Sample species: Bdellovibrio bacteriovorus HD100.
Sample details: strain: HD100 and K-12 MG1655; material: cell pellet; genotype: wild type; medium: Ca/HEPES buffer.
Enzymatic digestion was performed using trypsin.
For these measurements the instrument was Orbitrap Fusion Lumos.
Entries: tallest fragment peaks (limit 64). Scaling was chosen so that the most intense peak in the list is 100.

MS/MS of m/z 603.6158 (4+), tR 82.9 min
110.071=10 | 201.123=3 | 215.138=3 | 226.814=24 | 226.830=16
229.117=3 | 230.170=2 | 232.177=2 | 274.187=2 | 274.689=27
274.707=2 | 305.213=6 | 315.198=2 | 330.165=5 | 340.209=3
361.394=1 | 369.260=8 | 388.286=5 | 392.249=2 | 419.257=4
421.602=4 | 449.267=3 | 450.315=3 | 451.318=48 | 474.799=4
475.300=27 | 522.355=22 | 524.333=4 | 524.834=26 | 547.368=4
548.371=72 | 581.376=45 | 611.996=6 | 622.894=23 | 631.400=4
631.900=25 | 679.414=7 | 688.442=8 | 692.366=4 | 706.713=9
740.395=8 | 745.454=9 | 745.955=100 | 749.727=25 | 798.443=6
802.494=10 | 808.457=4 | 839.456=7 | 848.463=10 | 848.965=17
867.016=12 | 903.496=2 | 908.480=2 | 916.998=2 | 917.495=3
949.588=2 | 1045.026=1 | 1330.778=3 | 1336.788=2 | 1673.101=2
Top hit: (+304.21)-K(+304.21)PDVLTLDIEMPK(+304.21) (prob. 0.75); (+304.21)-K(+304.21)PDVITLDIEMPK(+304.21) (prob. 0.20)
I/L variants: identical fragment masses.
Ion assignments (first sequence):
mz,ion
451.318,y1
548.371,y2
274.689,y2^2
679.414,y3
340.209,y3^2
808.457,y4
369.260,b1^2
949.588,b3
475.300,b3^2
524.834,b4^2
581.376,b5^2
631.900,b6^2
688.442,b7^2
745.955,b8^2
802.494,b9^2
867.016,b10^2
622.894,b6-H2O^2
201.123,internal-LD-CO
215.138,internal-LT
229.117,internal-LD
330.165,internal-TLD
305.213,intact tag